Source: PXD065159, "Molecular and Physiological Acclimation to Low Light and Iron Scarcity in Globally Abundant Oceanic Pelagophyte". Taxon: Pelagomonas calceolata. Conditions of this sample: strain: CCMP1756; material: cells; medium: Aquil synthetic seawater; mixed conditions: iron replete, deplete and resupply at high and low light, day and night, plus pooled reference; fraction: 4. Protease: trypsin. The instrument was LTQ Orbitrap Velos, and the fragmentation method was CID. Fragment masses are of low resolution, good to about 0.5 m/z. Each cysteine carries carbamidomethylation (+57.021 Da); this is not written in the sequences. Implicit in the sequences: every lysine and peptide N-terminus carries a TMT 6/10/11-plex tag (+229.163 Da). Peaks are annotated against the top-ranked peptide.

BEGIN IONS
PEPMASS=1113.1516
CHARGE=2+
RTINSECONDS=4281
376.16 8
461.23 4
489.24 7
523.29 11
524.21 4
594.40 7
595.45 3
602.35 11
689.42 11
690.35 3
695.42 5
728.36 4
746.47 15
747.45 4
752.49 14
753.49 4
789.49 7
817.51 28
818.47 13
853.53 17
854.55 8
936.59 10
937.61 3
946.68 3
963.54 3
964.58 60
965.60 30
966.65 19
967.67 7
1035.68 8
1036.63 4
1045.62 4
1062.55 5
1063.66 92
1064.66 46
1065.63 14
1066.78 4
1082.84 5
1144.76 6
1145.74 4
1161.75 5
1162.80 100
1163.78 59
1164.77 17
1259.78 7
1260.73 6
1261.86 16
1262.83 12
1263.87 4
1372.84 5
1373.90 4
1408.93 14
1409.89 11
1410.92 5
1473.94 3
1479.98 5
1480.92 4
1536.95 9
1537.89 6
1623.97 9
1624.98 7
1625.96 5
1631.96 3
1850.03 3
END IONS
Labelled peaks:
- 1162.80: y9
- 1063.66: b9
- 964.58: b8
- 1163.78: y9 isotope
- 1064.66: b9 isotope
- 965.60: b8 isotope
- 817.51: b7
- 966.65: y7
- 853.53: y6
- 1261.86: y10
- 746.47: b6
- 752.49: y5
- 1408.93: y11
- 818.47: b7 isotope
- 1262.83: y10 isotope
- 523.29: y2
- 1409.89: y11 isotope
- 602.35: b4
- 689.42: b5
- 936.59: a8
- 1623.97: y14
- 1536.95: y13
- 854.55: y6 isotope
- 1035.68: a9
- 967.67: y7 isotope
- 1259.78: b11
- 594.40: y3
- 1624.98: y14 isotope
- 789.49: a7
- 489.24: b3
- 1260.73: b11 isotope
- 1144.76: y9-H2O
- 1537.89: y13 isotope
- 1372.84: b12
- 1479.98: y12
- 695.42: y4
- 753.49: y5 isotope
- 1373.90: b12 isotope
- 1045.62: b9-H2O
- 1480.92: y12 isotope
- 728.36: b6-H2O
- 747.45: b6 isotope
- 524.21: y2 isotope
- 461.23: a3
- 595.45: y3 isotope
- 690.35: b5 isotope
- 1473.94: b13
- 946.68: b8-H2O
- 1850.03: b17
- 1631.96: b15
First choice: TGTLSGAFVPVLTGTAFK (confidence 99%)
Modified residues: only the fixed ones; Error: +0.6 ppm; Matched intensity: 90%; Backbone bonds with an ion: 14 of 17; Protein: Elongation factor G, mitochondrial (PCAL00307_LOCUS8119, A0A7S4E6M3); Protein positions: 298-315; Species: Pelagomonas calceolata; Precursor neutral mass: 2224.289 Da; Order not fixed by the main ion series: T1-T3, P10-V11